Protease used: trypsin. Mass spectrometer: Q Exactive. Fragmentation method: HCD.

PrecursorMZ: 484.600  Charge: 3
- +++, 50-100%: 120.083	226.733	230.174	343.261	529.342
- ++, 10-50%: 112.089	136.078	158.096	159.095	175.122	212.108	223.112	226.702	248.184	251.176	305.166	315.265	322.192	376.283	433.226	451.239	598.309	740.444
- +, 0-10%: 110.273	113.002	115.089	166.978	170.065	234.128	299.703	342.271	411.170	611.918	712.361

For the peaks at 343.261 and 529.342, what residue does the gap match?
The distance between the peaks is 186.081, which fits the residue mass of tryptophan (W), 186.079.

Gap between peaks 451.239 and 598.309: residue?
Between the peaks lies a gap of 147.070, matching phenylalanine (F), for which the residue mass is 147.068.

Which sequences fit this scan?
(+229.16)-IWPNNFEFR (very strong, 99%)

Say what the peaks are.
112.09 -> imm. R-NH3 | 120.08 -> imm. F | 158.10 -> y1-NH3 | 159.10 -> imm. W | 175.12 -> y1 | 212.11 -> int. PN | 230.17 -> tag ion | 305.17 -> y2-NH3 | 315.27 -> a1 | 322.19 -> y2 | 343.26 -> b1 | 433.23 -> y3-H2O | 451.24 -> y3 | 529.34 -> b2 | 598.31 -> y4 | 712.36 -> y5 | 740.44 -> b4

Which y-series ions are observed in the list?
y1, y2, y3, y4 and y5.

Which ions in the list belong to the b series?
b1, b2 and b4.

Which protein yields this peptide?
glucose-6-phosphate 1-epimerase (At5g57330, A0A178UC08), residues 125 to 133.